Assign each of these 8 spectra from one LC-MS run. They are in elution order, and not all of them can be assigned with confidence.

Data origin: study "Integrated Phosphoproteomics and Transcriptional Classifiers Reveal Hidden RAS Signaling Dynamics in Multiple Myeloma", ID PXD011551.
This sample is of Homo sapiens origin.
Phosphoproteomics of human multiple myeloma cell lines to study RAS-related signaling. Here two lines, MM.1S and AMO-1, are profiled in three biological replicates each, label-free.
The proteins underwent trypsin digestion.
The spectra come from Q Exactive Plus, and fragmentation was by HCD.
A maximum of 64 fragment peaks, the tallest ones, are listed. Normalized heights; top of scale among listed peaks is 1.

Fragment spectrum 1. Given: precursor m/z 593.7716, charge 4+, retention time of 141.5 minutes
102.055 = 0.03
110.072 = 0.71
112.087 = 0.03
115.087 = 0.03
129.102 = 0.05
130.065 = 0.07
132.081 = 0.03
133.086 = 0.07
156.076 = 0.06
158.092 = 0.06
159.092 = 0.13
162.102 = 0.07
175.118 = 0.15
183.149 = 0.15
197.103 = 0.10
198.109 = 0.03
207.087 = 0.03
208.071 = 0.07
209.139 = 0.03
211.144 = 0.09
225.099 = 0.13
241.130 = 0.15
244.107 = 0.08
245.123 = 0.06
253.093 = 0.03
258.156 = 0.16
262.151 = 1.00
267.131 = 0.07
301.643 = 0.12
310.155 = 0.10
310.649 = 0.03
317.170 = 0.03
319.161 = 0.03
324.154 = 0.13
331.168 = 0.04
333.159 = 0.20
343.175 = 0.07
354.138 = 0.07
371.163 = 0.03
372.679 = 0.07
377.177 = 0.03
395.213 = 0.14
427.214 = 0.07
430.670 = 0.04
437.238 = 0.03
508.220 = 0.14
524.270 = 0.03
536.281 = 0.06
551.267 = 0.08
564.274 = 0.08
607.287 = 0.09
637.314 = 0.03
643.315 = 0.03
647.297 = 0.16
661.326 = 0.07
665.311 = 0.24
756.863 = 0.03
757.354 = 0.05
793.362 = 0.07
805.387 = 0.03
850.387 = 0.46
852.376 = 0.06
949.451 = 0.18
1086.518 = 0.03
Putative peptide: TRHS(ph)SNPPLESHVGWVMDSR
Match confidence: about even
Other candidates: TRHSS(ph)NPPLESHVGWVMDSR, about even
Protein: La-related protein 1 (LARP1, Q6PKG0) | Taxon: Homo sapiens | Observed mass: 2371.057 Da
Ion assignments for the first candidate: 102.055 Imm-E; 110.072 Imm-H; 112.087 Imm-R-NH3; 158.092 y_1-NH3; 159.092 Imm-W; 175.118 y_1; 183.149 internal PL-CO; 197.103 internal SH-CO; 198.109 b_3++; 207.087 internal SH-H2O; 211.144 internal PL; 225.099 internal SH; 241.130 b_2-NH3; 244.107 internal GW; 245.123 y_2-NH3; 258.156 b_2; 262.151 y_2; 333.159 b_6-H3PO4++; 343.175 internal VGW; 354.138 internal ESH; 377.177 y_3; 395.213 b_3; 427.214 internal PLES; 430.670 b_7++; 437.238 internal PPLE; 508.220 y_4; 524.270 internal PPLES; 551.267 b_5-H3PO4; 564.274 internal PLESH; 607.287 y_5; 661.326 internal PPLESH; 665.311 b_6-H3PO4; 756.863 y_13++; 793.362 y_6; 805.387 y_14++; 850.387 y_7; 949.451 y_8; 1086.518 y_9

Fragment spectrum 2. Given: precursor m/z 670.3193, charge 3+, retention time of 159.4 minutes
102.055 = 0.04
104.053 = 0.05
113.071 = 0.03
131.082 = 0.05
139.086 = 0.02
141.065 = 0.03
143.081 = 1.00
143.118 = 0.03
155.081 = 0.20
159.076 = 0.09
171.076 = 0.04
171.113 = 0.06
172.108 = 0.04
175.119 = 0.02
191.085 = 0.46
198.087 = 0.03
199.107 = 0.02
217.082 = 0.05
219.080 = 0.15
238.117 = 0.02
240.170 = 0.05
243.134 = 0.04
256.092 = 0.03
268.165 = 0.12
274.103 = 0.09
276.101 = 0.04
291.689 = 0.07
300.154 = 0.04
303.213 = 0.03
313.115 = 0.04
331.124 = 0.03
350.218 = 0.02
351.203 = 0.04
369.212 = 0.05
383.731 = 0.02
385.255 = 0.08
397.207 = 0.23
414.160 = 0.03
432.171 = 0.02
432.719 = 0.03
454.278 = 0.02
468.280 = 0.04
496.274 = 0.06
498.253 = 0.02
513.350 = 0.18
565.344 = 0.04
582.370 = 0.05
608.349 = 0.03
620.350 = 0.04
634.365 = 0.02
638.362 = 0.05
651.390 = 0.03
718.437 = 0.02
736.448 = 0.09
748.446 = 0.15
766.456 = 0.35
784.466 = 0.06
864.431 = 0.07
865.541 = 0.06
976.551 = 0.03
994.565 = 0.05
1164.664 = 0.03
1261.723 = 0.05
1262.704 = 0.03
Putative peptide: SMGTGDTPGLEVPSS(ph)PLRK
Match confidence: almost certain
Other candidates: none in contention
Theoretical neutral mass: 2007.9337 Da | Mass error: +1.2 ppm | Matched intensity: 45% | Bond coverage: 5 of 18 | Protein: Zinc finger C3HC-type protein 1 (ZC3HC1, Q86WB0) | Taxon: Homo sapiens | Observed mass: 2007.936 Da | Order not fixed by the main ion series: S1-M2, T4-V12, P13-S15, P16-L17, R18-K19
Ion assignments: 102.055 Imm-E; 104.053 Imm-M; 191.085 a_2; 219.080 b_2; 256.092 internal TGD-H2O; 268.165 internal PGL; 274.103 internal TGD; 276.101 b_3; 291.689 y_5-H3PO4++; 300.154 internal GLE; 303.213 y_2; 331.124 internal GTGD; 369.212 internal TPGL; 383.731 y_7-H3PO4++; 397.207 internal PGLE; 432.719 y_7++; 496.274 internal PGLEV; 513.350 y_4; 582.370 y_5-H3PO4; 766.456 y_7-H3PO4; 864.431 y_7; 994.565 y_9-H3PO4; 1164.664 y_11-H3PO4; 1261.723 y_12-H3PO4

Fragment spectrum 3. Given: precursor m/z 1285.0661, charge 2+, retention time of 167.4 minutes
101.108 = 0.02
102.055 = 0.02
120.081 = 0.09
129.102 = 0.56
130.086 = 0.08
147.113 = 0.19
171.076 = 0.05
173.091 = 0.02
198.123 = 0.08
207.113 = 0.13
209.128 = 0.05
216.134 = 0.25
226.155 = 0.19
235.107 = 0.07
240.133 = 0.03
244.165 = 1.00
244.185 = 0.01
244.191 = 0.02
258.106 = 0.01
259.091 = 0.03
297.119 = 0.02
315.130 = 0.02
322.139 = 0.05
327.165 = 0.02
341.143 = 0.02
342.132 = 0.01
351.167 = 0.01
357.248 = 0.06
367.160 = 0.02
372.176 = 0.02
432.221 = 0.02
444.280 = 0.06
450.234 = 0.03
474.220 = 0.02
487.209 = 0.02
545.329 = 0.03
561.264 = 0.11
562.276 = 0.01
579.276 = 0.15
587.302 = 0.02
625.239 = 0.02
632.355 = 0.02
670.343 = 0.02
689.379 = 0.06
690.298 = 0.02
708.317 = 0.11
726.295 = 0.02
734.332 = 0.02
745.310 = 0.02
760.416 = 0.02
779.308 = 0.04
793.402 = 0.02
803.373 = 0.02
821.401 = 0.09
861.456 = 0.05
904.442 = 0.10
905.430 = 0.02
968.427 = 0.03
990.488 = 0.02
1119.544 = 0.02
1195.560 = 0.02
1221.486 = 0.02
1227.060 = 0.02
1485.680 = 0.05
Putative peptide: SFSKEELM(ox)SS(ph)DLEETAGSTSIPK
Match confidence: more likely than not
Other candidates: SFSKEELM(ox)S(ph)SDLEETAGSTSIPK, less likely
Protein: Nucleolar protein 56 (NOP56, O00567) | Taxon: Homo sapiens | Observed mass: 2568.118 Da
Ion assignments for the first candidate: 101.108 Imm-K; 102.055 Imm-E; 120.081 Imm-F; 129.102 y_1-H2O; 130.086 y_1-NH3; 147.113 y_1; 173.091 internal TA; 198.123 internal SK-H2O; 207.113 a_2; 216.134 internal SK; 226.155 y_2-H2O; 235.107 b_2; 244.165 y_2; 259.091 internal EE; 322.139 b_3; 357.248 y_3; 372.176 internal EEL; 432.221 b_4-H2O; 444.280 y_4; 450.234 b_4; 474.220 internal SKEE; 545.329 y_5; 561.264 b_5-H2O; 579.276 b_5; 632.355 y_6; 689.379 y_7; 690.298 b_6-H2O; 708.317 b_6; 760.416 y_8; 793.402 a_7; 821.401 b_7; 861.456 y_9; 904.442 b_8-CH4SO; 968.427 b_8; 1119.544 y_11

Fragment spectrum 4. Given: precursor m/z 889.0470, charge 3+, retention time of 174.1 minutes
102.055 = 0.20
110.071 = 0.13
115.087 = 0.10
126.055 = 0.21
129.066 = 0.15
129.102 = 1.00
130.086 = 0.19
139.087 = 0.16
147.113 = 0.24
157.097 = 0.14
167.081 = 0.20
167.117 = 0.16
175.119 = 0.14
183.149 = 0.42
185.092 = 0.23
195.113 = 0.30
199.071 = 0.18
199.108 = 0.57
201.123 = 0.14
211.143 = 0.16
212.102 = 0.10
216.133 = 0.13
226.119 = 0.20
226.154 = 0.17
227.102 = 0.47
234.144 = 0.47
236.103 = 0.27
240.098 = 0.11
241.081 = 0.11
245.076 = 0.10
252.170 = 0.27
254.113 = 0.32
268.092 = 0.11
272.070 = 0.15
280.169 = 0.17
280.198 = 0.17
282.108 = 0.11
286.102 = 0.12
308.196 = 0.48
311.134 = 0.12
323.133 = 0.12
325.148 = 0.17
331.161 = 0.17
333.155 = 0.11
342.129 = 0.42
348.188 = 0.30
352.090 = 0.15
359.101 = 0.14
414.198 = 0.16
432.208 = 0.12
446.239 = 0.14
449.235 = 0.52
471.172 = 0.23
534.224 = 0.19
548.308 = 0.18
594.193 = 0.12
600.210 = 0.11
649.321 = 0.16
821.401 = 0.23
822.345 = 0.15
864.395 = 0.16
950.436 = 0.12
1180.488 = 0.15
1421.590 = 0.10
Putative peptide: EC(cam)S(ph)PSSPLPPLPEDEEGSEVTNSK
Match confidence: about even
Other candidates: EC(cam)SPSS(ph)PLPPLPEDEEGSEVTNSK, less likely; EC(cam)SPS(ph)SPLPPLPEDEEGSEVTNSK, less likely
Protein: Protein lin-37 homolog (LIN37, Q96GY3) | Taxon: Homo sapiens | Observed mass: 2664.119 Da
Ion assignments for the first candidate: 102.055 a_1; 129.102 y_1-H2O; 130.086 y_1-NH3; 147.113 y_1; 216.133 y_2-H2O; 234.144 y_2; 272.070 b_2-H2O; 308.196 internal PLP; 331.161 y_3-NH3; 342.129 internal PED; 348.188 y_3; 352.090 internal S(ph)PS; 359.101 b_3-H3PO4; 432.208 y_4-NH3; 449.235 y_4; 471.172 internal PEDE; 548.308 y_5; 600.210 internal PEDEE; 649.321 internal PPLPED; 821.401 y_8; 864.395 y_16++; 950.436 y_9

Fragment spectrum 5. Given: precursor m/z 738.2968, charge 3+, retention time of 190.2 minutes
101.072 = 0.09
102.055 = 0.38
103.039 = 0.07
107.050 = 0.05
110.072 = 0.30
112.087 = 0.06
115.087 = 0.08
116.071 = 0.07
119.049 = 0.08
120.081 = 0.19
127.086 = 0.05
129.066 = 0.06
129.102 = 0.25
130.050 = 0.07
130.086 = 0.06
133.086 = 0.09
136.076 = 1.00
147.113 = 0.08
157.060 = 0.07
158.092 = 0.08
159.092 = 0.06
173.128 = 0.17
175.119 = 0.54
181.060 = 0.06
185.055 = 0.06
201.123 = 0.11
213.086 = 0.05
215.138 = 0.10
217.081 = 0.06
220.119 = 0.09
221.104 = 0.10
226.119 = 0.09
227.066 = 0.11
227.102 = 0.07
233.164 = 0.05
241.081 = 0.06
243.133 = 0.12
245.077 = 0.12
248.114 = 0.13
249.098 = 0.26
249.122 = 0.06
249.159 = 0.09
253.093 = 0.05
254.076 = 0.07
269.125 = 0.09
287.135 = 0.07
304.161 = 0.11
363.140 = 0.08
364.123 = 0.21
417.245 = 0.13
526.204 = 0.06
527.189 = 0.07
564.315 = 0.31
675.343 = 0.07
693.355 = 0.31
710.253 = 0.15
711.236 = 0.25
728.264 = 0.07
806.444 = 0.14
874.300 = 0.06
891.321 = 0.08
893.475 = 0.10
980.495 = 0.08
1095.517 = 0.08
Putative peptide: QHDYS(ph)DYEDSSLEFLER
Match confidence: highly likely
Other candidates: none in contention
Theoretical neutral mass: 2211.8634 Da | Mass error: +2.3 ppm | Matched intensity: 70% | Bond coverage: 9 of 16 | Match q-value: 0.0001 | Protein: PHD finger protein 20-like protein 1 (PHF20L1, A8MW92) | Taxon: Homo sapiens | Observed mass: 2211.869 Da | Order not fixed by the main ion series: Q1-E8
Ion assignments: 101.072 a_1; 102.055 Imm-E; 110.072 Imm-H; 112.087 Imm-R-NH3; 120.081 Imm-F; 136.076 Imm-Y; 158.092 y_1-NH3; 173.128 internal SL-CO; 175.119 y_1; 201.123 internal SL; 215.138 internal LE-CO; 217.081 internal ED-CO; 227.066 internal ED-H2O; 243.133 internal LE; 245.077 internal ED; 248.114 b_2-H2O; 249.098 b_2-NH3; 253.093 internal HD; 287.135 y_2-NH3; 304.161 y_2; 363.140 b_3-H2O; 364.123 b_3-NH3; 417.245 y_3; 526.204 b_4-H2O; 527.189 b_4-NH3; 564.315 y_4; 675.343 y_5-H2O; 693.355 y_5; 728.264 b_6-H3PO4; 806.444 y_6; 891.321 b_7-H3PO4; 893.475 y_7; 980.495 y_8; 1095.517 y_9

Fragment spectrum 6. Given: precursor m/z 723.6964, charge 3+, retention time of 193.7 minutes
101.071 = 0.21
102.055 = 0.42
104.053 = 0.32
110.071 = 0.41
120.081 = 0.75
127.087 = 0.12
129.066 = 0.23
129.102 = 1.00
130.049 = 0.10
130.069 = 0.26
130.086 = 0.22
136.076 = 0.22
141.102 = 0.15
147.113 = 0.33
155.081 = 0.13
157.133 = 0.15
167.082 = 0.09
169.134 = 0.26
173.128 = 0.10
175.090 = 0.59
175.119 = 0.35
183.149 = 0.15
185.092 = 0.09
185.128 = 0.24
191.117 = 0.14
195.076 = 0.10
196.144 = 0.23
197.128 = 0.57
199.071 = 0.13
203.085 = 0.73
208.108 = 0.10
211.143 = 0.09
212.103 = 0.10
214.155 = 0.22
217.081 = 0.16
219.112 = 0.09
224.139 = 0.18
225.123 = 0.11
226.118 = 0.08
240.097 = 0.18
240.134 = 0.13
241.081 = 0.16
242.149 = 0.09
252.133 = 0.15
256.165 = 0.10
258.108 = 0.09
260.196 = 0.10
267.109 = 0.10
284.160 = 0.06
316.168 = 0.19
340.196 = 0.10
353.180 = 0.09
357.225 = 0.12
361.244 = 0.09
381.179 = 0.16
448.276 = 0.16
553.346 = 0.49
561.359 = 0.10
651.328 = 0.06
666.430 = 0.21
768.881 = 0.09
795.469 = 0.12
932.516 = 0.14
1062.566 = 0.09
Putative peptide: QLEES(ph)VSEKEQQLLSTLK
Match confidence: more likely than not
Other candidates: QLEESVS(ph)EKEQQLLSTLK, less likely
Protein: Chromosome-associated kinesin KIF4A (KIF4A, O95239) | Taxon: Homo sapiens | Observed mass: 2168.067 Da
Ion assignments for the first candidate: 101.071 a_1; 102.055 Imm-E; 129.102 y_1-H2O; 130.086 y_1-NH3; 147.113 y_1; 214.155 a_2; 224.139 b_2-H2O; 225.123 b_2-NH3; 242.149 b_2; 260.196 y_2; 353.180 b_3-H2O; 361.244 y_3; 448.276 y_4; 561.359 y_5

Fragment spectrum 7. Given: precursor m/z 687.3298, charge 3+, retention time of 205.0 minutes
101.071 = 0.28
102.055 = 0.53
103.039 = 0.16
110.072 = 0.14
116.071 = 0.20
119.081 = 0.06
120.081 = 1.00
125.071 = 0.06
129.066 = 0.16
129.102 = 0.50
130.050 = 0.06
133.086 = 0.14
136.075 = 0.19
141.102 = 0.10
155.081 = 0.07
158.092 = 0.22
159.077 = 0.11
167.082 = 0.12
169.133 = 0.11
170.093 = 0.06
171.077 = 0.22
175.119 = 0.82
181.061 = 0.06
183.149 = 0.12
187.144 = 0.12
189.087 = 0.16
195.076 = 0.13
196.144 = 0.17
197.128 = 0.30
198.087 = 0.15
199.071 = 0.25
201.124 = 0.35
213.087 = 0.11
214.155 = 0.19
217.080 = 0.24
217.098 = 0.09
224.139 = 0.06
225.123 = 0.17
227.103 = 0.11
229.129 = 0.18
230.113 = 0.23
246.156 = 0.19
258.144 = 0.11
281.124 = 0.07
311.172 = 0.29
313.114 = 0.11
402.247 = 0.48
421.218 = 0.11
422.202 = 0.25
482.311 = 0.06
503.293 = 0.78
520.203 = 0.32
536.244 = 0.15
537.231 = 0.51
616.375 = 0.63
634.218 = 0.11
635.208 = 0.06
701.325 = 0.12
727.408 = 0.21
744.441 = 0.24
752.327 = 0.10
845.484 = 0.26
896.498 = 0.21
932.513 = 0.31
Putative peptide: QIS(ph)QDFSELSTQLTGVAR
Match confidence: almost certain
Other candidates: none in contention
Theoretical neutral mass: 2058.9623 Da | Mass error: +2.5 ppm | Matched intensity: 62% | Bond coverage: 8 of 17 | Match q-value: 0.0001 | Protein: Vacuolar fusion protein MON1 homolog A (MON1A, Q86VX9) | Taxon: Homo sapiens | Observed mass: 2058.968 Da | Order not fixed by the main ion series: Q1-L9, G15-V16
Ion assignments: 101.071 a_1; 102.055 Imm-E; 120.081 Imm-F; 158.092 y_1-NH3; 159.077 internal TG; 171.077 internal ST-H2O; 175.119 y_1; 189.087 internal ST; 199.071 internal SE-H2O; 201.124 internal LS; 214.155 a_2; 217.080 internal SE; 224.139 b_2-H2O; 225.123 b_2-NH3; 229.129 y_2-NH3; 230.113 internal TQ; 246.156 y_2; 258.144 internal TGV; 311.172 b_3-H3PO4; 402.247 y_4; 503.293 y_5; 616.375 y_6; 634.218 b_5-H2O; 635.208 b_5-NH3; 701.325 b_6-H3PO4; 727.408 y_7-NH3; 744.441 y_7; 845.484 y_8; 932.513 y_9

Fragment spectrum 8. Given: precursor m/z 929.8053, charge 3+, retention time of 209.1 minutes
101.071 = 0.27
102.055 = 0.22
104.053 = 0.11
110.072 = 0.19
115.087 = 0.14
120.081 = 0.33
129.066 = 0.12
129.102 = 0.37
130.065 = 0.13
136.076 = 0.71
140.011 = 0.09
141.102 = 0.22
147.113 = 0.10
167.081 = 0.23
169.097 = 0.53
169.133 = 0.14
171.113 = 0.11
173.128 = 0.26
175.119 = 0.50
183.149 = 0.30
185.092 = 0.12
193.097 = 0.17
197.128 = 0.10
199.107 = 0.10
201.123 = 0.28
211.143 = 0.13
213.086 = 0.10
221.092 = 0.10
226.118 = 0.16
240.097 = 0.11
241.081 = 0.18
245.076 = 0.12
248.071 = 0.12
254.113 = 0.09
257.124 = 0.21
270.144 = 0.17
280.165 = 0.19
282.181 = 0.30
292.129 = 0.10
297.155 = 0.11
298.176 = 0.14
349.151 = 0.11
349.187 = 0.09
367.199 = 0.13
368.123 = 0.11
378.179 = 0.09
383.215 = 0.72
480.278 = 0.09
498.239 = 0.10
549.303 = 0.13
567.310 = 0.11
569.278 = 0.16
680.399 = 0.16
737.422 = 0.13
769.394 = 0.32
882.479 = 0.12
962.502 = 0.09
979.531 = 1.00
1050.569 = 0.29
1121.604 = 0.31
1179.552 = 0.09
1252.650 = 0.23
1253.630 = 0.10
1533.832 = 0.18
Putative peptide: SLS(ph)PSLLGYQQPALMAAPLSLADAHR
Match confidence: highly likely
Other candidates: none in contention
Theoretical neutral mass: 2786.3827 Da | Mass error: +4.1 ppm | Matched intensity: 76% | Bond coverage: 13 of 25 | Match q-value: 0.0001 | Protein: Nuclear factor of activated T-cells, cytoplasmic 2 (NFATC2, Q13469) | Taxon: Homo sapiens | Observed mass: 2786.394 Da | Order not fixed by the main ion series: S1-L2, P4-Q11, P12-L14, S20-L21, A24-H25
Ion assignments: 101.071 Imm-Q; 104.053 Imm-M; 110.072 Imm-H; 136.076 Imm-Y; 141.102 internal PA-CO; 167.081 internal PS-H2O; 169.097 internal PA; 171.113 internal LG; 173.128 a_2; 175.119 y_1; 183.149 internal PL-CO; 185.092 internal PS; 193.097 internal GY-CO; 201.123 b_2; 211.143 internal PL; 221.092 internal GY; 226.118 internal QP; 257.124 internal QQ; 270.144 b_3-H3PO4; 280.165 internal PSL-H2O; 282.181 internal PAL; 292.129 internal YQ; 297.155 internal QPA; 298.176 internal PSL; 349.151 internal GYQ; 367.199 b_4-H3PO4; 368.123 b_3; 383.215 y_3; 498.239 y_4; 567.310 b_6-H3PO4; 569.278 y_5; 680.399 b_7-H3PO4; 737.422 b_8-H3PO4; 769.394 y_7; 882.479 y_8; 962.502 y_9-NH3; 979.531 y_9; 1050.569 y_10; 1121.604 y_11; 1252.650 y_12; 1533.832 y_15